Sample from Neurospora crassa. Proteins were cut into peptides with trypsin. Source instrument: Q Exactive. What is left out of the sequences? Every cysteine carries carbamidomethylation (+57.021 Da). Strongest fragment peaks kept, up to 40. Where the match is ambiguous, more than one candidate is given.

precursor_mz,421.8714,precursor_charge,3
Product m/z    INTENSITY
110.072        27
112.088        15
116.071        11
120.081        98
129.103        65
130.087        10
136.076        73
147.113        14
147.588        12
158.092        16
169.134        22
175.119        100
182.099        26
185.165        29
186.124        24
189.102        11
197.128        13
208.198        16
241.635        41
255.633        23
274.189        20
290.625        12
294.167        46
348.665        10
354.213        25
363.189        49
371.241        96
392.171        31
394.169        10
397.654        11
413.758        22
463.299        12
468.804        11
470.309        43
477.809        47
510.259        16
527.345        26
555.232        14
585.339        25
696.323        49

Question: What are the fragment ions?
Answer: 110.072 is immonium H; 112.088 is immonium R-NH3; 120.081 is immonium F; 147.588 is b(2)++; 158.092 is y(1)-NH3; 169.134 is internal VP-CO; 175.119 is y(1); 182.099 is b(3)-H3PO4++; 186.124 is y(3)++; 197.128 is internal VP; 255.633 is b(4)-H3PO4++; 274.189 is y(2); 294.167 is b(2); 348.665 is b(6)-H3PO4++; 354.213 is y(3)-NH3; 363.189 is b(3)-H3PO4; 371.241 is y(3); 397.654 is b(6)++; 470.309 is y(4); 510.259 is b(4)-H3PO4; 585.339 is y(5); 696.323 is b(6)-H3PO4

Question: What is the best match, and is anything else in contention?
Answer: RHS[+79.9663]FADVPVR (confidence 0.99)

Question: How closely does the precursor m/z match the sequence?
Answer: m/z calculated: 421.8713. Resulting error: +0.2 ppm.

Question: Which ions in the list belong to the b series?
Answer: b2 and b6.

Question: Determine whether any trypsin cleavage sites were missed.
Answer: Yes: after R1 (1 in all).

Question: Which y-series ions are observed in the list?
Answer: y1, y2, y3, y4 and y5.